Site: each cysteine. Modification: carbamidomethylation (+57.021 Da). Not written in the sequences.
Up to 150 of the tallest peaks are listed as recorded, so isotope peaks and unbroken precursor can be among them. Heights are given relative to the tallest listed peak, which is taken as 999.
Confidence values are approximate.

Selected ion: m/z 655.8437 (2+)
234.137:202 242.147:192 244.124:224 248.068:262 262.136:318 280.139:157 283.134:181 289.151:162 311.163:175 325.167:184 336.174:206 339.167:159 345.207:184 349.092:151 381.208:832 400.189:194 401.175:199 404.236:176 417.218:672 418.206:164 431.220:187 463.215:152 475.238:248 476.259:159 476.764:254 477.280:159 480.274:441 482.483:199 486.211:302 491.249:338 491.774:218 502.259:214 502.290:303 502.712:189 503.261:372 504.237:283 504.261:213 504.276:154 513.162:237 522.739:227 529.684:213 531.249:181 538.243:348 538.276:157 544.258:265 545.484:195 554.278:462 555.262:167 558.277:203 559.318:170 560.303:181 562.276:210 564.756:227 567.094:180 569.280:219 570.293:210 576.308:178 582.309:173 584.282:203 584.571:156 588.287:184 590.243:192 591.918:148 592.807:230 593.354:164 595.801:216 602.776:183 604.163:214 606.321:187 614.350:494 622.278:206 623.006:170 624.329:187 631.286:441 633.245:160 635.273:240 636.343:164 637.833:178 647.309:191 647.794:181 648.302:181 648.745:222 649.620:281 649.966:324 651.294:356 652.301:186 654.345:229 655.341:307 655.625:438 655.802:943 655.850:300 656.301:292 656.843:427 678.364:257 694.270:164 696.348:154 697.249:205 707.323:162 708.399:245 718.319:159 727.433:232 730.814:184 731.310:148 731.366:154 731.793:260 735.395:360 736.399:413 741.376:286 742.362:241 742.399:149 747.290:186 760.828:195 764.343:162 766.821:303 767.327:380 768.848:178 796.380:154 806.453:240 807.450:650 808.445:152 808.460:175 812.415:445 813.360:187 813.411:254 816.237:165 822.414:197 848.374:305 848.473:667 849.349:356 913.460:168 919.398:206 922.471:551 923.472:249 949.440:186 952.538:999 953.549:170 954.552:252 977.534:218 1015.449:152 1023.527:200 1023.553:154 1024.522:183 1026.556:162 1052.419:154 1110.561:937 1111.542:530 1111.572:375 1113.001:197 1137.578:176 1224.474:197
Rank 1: VTSTDVDIVFSK (high)
PTMs: none; Precursor error: -2.8 ppm; Share of listed intensity explained: 17%; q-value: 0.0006; Measured neutral mass: 1309.673 Da; Specificity: one end was not made by the enzyme; Residues whose order the peaks leave open: F10-K12
Assigned peaks:
m/z 381.208: y3
m/z 480.274: y4
m/z 593.354: y5
m/z 708.399: y6
m/z 807.450: y7
m/z 404.236: y7 2+
m/z 922.471: y8
m/z 1023.527: y9
m/z 1110.561: y10
m/z 606.321: y11 2+
m/z 504.237: b5
m/z 718.319: b7
m/z 503.261: y9-H2O 2+
m/z 486.211: b5-H2O
m/z 808.460: y7 13C
m/z 923.472: y8 13C
m/z 1024.522: y9 13C
m/z 1111.572: y10 13C

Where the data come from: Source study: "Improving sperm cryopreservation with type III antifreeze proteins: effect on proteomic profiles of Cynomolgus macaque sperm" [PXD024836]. Recorded for this sample: organism: Macaca fascicularis; material: sperm. The digestion used trypsin. Instrument | timsTOF Pro.